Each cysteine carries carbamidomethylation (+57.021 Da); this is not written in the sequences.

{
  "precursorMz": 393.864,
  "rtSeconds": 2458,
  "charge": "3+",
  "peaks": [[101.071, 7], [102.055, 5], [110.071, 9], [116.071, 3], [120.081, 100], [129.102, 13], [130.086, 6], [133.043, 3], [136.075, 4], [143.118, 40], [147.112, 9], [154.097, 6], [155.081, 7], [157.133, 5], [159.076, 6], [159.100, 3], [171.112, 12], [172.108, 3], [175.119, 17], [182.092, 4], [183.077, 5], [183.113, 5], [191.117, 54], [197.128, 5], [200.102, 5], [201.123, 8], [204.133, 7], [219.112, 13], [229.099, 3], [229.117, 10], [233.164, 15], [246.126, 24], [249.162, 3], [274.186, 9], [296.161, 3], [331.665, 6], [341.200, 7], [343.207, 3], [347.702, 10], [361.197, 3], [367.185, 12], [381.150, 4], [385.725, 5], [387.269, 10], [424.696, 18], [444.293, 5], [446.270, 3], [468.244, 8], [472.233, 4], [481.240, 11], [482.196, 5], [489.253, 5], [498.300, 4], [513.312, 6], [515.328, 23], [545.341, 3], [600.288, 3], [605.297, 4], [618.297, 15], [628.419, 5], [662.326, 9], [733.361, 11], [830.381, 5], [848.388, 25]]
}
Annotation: 120.081 immonium F, 191.117 a2, 848.388 y8, 424.696 y8^2, 129.102 y1-18, 219.112 b2, 367.185 y7^2, 733.361 y7, 481.240 y9^2, 229.117 int(ID), 147.112 y1, 110.071 immonium H, 662.326 y6, 468.244 y4, 201.123 int(ID-28), 204.133 y2, 130.086 y1-17, 331.665 y6^2, 830.381 y8-18, 472.233 y9-18^2, 605.297 y5, 381.150 int(DAGH), 136.075 immonium Y
Call: AFIDAGHTYGK
Confidence in the match: confident
PTMs: none
Calculated mass: 1178.5720 Da
Intensity explained: 53%
Precursor neutral mass: 1178.570 Da
Order taken from the database: A1-F2, T8-Y9

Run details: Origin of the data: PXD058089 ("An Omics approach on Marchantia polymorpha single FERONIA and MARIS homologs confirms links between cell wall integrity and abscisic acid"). The biological source of the sample is Marchantia polymorpha. Sample details: run type: fraction series; material: thallus with rhizoids; pooled conditions: Tak-1, Tak-2, Mpfer-1, Mpmri-1; extract: strong cation exchange fractionation; fraction: SCX fraction 8. Protease for the digest: trypsin. Which instrument and fragmentation? Q Exactive Plus and HCD.